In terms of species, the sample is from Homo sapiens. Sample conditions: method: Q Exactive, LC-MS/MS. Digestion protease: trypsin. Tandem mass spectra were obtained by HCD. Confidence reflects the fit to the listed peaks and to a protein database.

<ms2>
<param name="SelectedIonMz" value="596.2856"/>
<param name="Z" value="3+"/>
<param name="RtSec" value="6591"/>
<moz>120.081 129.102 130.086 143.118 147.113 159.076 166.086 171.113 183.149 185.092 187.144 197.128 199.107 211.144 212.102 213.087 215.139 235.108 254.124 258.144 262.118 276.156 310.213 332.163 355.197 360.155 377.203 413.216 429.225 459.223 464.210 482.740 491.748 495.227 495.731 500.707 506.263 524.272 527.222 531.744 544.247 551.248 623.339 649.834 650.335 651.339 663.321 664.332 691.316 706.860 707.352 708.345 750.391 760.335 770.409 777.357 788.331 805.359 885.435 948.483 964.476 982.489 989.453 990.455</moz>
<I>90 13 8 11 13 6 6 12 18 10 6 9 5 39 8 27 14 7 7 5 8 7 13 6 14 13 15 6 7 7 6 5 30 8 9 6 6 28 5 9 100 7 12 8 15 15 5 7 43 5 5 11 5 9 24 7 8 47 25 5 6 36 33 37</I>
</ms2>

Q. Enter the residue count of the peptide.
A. A total of 15 residues.

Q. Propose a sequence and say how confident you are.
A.
1. NRSADFNPDFVFTEK (99%)

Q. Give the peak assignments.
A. 120.081 imm. F | 129.102 y1-H2O | 130.086 y1-NH3 | 147.113 y1 | 159.076 SA internal | 185.092 PD-CO internal | 212.102 NP internal | 213.087 PD internal | 254.124 b2-NH3 | 258.144 y2-H2O | 262.118 FN internal | 276.156 y2 | 360.155 PDF internal | 377.203 y3 | 429.225 b4 | 459.223 PDFV internal | 482.740 y8-H2O++ | 491.748 y8++ | 500.707 b9-NH3++ | 506.263 y4-H2O | 524.272 y4 | 527.222 b5-NH3 | 544.247 b5 | 623.339 y5 | 663.321 a6 | 691.316 b6 | 770.409 y6 | 788.331 b7-NH3 | 805.359 b7 | 885.435 y7 | 964.476 y8-H2O | 982.489 y8

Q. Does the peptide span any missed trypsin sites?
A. 1 left uncut: after R2.